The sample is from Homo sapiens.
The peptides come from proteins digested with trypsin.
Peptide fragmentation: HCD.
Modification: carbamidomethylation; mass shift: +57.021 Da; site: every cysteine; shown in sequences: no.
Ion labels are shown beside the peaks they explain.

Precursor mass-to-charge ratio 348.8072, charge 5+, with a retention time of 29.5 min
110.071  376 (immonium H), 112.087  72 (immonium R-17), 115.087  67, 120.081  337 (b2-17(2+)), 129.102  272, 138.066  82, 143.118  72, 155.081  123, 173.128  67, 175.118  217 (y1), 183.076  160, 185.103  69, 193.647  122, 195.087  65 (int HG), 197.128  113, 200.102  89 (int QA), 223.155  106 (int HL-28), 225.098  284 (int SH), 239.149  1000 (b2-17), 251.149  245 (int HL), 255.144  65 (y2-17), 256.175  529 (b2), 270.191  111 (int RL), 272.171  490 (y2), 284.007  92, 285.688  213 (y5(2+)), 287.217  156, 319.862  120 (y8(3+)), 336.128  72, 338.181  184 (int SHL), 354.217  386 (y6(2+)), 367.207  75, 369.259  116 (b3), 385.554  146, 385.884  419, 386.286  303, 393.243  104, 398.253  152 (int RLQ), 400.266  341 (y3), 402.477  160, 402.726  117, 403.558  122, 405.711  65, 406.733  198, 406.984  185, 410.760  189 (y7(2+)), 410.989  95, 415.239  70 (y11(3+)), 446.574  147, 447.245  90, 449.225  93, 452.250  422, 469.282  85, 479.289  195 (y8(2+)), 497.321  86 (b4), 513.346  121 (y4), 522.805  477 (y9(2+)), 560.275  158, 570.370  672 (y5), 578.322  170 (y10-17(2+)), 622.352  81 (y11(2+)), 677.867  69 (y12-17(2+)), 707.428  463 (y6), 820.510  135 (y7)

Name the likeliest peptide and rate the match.
VRLQAQSHLHGIKPR [confident]

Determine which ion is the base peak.
The ion b2-17 accounts for m/z 239.149: the first 2 residues (VR), charge 1+ after loss of ammonia.

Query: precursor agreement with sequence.
We calculate m/z 348.8086, so the error is -4.1 ppm.

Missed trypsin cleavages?
1, located after R2.

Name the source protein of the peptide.
Mitochondrial brown fat uncoupling protein 1 (UCP1, P25874), residues 139 to 153.